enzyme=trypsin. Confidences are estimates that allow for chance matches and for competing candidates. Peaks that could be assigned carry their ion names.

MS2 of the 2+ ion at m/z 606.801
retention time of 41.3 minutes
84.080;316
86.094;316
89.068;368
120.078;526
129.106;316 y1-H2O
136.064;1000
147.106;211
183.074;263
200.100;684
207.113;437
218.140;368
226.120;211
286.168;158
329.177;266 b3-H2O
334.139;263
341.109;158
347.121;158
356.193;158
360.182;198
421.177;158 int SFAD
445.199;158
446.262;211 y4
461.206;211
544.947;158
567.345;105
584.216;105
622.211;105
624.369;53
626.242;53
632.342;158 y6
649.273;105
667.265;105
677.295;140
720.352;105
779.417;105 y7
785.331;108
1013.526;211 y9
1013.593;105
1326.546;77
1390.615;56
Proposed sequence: AQFSFADVEAK [0.90]
Mods: none; Chemical formula: C55H81N13O18; Calculated monoisotopic mass: 1211.5823 Da; Intensity explained: 16%; Backbone bonds with an ion: 4 of 10; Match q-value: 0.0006; Precursor neutral mass: 1211.587 Da; Residues whose order the peaks leave open: A1-Q2, F3-S4, A6-D7, V8-K11